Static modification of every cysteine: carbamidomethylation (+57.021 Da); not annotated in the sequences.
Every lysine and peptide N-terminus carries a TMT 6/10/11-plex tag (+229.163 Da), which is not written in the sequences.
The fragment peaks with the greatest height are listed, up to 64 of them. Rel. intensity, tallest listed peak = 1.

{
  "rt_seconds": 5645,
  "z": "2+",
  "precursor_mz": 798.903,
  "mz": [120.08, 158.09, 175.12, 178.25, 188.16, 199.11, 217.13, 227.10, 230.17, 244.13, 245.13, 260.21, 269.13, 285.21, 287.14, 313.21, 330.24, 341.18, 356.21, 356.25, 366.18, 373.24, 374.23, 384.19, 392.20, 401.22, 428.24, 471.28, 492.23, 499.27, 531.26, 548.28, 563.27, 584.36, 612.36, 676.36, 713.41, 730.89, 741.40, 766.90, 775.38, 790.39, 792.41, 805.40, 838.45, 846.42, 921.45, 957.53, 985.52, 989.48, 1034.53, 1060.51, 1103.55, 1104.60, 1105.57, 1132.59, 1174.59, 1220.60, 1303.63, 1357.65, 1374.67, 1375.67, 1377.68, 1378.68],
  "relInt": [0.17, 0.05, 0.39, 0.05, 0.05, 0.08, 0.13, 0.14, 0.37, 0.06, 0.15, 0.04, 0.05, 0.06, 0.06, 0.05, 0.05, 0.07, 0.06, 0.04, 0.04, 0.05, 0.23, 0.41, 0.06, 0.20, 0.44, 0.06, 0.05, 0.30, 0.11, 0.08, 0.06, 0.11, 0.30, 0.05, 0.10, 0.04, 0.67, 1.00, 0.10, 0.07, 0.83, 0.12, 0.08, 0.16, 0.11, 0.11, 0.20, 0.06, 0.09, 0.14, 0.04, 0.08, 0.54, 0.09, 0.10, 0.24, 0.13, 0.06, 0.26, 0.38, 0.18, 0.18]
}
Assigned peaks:
* 120.08 = immonium F
* 158.09 = y1-NH3
* 175.12 = y1
* 230.17 = cleaved tag
* 287.14 = y2-NH3
* 384.19 = y3-NH3
* 392.20 = PFF internal
* 401.22 = y3
* 428.24 = b2-CH4SO
* 492.23 = b2
* 499.27 = b3-CH4SO
* 531.26 = y4-NH3
* 548.28 = y4
* 563.27 = b3
* 612.36 = b4-CH4SO
* 676.36 = b4
* 741.40 = b5-CH4SO
* 766.90 = precursor-CH4SO(2+)
* 775.38 = y6-NH3
* 790.39 = precursor-NH3(2+)
* 792.41 = y6
* 805.40 = b5
* 838.45 = b6-CH4SO
* 921.45 = y7
* 985.52 = b7-CH4SO
* 1034.53 = y8
* 1105.57 = y9
* 1132.59 = b8-CH4SO
* 1220.60 = y10
Ranked matches:
#1 M[Oxidation]DAIEPFFPER | confident, 99%
Chemical formula: C70[13C]4H110N15[15N]O21S
Monoisotopic mass: 1595.7857 Da
Cleavages seen: 8 of 10
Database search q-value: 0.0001
Protein: Signal recognition particle protein (ffh, B8FRL7)

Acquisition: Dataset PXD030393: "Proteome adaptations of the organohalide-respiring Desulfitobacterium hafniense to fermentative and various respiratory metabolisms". Derived from Desulfitobacterium hafniense DCB-2. Sample details: strain: DCB-2; material: cells; extract: OFF-Gel peptide fraction; fraction: 01. Enzyme used for proteolysis: trypsin. MS/MS on Orbitrap Fusion Lumos, fragmentation by HCD.